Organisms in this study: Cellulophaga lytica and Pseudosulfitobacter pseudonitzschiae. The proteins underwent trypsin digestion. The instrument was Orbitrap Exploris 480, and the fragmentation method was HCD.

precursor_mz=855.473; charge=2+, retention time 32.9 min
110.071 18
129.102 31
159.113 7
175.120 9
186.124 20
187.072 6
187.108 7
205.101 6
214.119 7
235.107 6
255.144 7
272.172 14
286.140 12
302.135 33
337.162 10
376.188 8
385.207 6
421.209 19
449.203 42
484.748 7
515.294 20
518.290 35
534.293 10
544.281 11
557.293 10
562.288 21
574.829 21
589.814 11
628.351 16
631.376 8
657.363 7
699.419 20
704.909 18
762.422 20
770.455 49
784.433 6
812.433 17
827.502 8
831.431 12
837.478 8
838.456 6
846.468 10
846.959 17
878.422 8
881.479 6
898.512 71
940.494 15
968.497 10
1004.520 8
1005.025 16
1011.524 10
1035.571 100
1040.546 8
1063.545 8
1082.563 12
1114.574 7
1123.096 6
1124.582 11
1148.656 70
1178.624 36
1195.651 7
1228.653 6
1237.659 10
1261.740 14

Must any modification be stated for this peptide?
No reportable modification.

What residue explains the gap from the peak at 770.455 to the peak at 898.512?
The separation is 128.057, consistent with glutamine (Q) at residue mass 128.059.

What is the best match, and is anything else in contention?
SVDFILHQAALGSVPR
Confidence: firm

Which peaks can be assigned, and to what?
| m/z | ion |
|---|---|
| 110.071 | Imm-H |
| 159.113 | a2 |
| 175.120 | y1 |
| 187.108 | b2 |
| 255.144 | y2-17 |
| 272.172 | y2 |
| 302.135 | b3 |
| 337.162 | HQA internal |
| 376.188 | DFI internal |
| 421.209 | a4 |
| 449.203 | b4 |
| 515.294 | y5 |
| 518.290 | y10(2+) |
| 534.293 | a5 |
| 544.281 | b5-18 |
| 562.288 | b5 |
| 574.829 | y11(2+) |
| 589.814 | b11-17(2+) |
| 631.376 | y12(2+) |
| 657.363 | b6-18 |
| 699.419 | y7 |
| 704.909 | y13(2+) |
| 762.422 | y14(2+) |
| 770.455 | y8 |
| 784.433 | a7 |
| 812.433 | b7 |
| 846.468 | precursor-18(2+) |
| 846.959 | precursor-17(2+) |
| 881.479 | y9-17 |
| 898.512 | y9 |
| 940.494 | b8 |
| 1011.524 | b9 |
| 1035.571 | y10 |
| 1082.563 | b10 |
| 1148.656 | y11 |
| 1178.624 | b11-17 |
| 1195.651 | b11 |
| 1261.740 | y12 |

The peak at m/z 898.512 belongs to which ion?
The signal at m/z 898.512 is annotated y9: the last 9 residues (QAALGSVPR), charge 1+.